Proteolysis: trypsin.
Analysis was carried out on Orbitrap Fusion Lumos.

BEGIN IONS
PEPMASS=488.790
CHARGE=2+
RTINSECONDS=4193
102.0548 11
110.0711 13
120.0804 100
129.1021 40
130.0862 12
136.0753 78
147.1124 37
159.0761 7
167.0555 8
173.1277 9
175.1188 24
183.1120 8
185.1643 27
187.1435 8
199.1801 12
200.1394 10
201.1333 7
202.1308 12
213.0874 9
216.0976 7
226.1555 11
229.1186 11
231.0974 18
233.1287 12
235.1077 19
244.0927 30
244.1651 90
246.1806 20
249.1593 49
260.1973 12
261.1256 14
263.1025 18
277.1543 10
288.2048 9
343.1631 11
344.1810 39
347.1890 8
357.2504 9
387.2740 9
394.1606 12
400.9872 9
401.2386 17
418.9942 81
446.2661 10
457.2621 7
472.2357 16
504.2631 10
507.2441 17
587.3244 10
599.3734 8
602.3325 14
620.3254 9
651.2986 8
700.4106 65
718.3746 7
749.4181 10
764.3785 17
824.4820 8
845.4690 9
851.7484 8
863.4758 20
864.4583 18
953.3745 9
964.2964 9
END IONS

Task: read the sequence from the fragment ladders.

For precursor m/z 488.790 and charge 2+: neutral mass 975.565 Da.

y ions read from the C-terminal end; the starting point is water plus a proton (19.018):
y1 147.1124: +128.0946 = K
y2 244.1651: +97.0527 = P
y3 357.2504: +113.0853 = L/I
y5 599.3734: +242.1230 = a gap that fits E + L/I, or K + N (order open)
y7 863.4758: +264.1024 = a gap that fits T + Y (order open)
Step from the final y ion to the whole peptide (MH+): 113.10 = L/I

Here is the b series, read from the N-terminus and starting from a proton (1.007):
b2 277.1543: +276.1470 = a gap that fits L/I + Y (order open)
b4 507.2441: +230.0898 = a gap that fits E + T, or M + V (order open)
b5 620.3254: +113.0813 = L/I
Going from the last b ion to the whole peptide (MH+ minus water): 338.24 = residues left unassigned

Between the cleavages of b 277.1543 and y 863.4758, by the precursor mass: 163.05 = Y
Between the cleavages of b 277.1543 and y 599.3734, by the precursor mass: 101.05 = T
Between the cleavages of b 507.2441 and y 599.3734, by the precursor mass: 129.04 = E

Match = IYTELLPK, mass (calc.) = 975.564 Da. The mass differences alone cannot distinguish L from I.

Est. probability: 99%
Peak identities:
y2	244.1651
immonium Y	136.0753
a2	249.1593
y1-H2O	129.1021
TEL internal	344.1810
y1	147.1124
y7	863.4758
b4	507.2441
YTE internal	394.1606
y1-NH3	130.0862
y2-H2O	226.1555
immonium E	102.0548
b2	277.1543
b5	620.3254
y7-H2O	845.4690
y3	357.2504
y5	599.3734
TELL internal	457.2621